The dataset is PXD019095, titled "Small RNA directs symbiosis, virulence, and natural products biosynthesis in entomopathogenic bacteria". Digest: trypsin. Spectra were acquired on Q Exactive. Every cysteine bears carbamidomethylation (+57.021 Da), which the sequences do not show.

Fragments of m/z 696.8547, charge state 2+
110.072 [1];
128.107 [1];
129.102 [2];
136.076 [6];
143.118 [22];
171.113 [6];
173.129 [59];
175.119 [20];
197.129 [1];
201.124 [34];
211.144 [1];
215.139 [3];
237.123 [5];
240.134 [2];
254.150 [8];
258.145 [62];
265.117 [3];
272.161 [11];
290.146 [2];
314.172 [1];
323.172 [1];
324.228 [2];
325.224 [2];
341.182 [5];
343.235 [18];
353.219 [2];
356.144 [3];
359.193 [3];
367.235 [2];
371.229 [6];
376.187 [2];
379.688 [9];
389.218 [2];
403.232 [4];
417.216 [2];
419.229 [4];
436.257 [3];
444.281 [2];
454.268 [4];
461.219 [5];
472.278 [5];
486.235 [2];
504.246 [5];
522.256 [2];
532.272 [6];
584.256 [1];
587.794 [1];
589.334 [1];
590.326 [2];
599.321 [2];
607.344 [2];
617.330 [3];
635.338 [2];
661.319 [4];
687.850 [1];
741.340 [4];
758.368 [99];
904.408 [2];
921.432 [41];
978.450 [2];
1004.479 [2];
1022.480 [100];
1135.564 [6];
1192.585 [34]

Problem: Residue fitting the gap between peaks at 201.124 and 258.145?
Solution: A gap of 57.021 fits glycine (G), residue mass 57.021.

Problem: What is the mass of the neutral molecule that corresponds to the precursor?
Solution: (m/z − 1.00728) × 2 = 1391.695 Da.

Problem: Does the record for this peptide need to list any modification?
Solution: Negative.

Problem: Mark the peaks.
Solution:
1022.480 y8+
758.368 y6+
258.145 b3+
173.129 a2+
921.432 y7+
201.124 b2+
1192.585 y10+
143.118 internal LG-CO
175.119 y1+
343.235 a4+
272.161 internal GIT
379.688 y6++
254.150 internal GIT-H2O
136.076 imm. Y
532.272 y4+
371.229 b4+
1135.564 y9+
171.113 internal LG
237.123 internal TY-CO
472.278 b5+
461.219 y7++
454.268 b5-H2O+
741.340 y6-NH3+
403.232 y3+
661.319 y5+
215.139 internal IT
617.330 b6-H2O+
356.144 internal PEE
265.117 internal TY
353.219 b4-H2O+
240.134 b3-H2O+
444.281 a5+
607.344 a6+
904.408 y7-NH3+
290.146 y2+
635.338 b6+
197.129 internal IT-H2O
687.850 p-H2O++
587.794 y10-H2O++
584.256 internal PEEID

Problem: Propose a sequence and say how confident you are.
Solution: SLGITYPEEIDR
Estimated confidence: 0.99

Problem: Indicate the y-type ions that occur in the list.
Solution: y1, y2, y3, y4, y5, y6, y7, y8, y9 and y10.

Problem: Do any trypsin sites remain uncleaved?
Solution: No site was missed.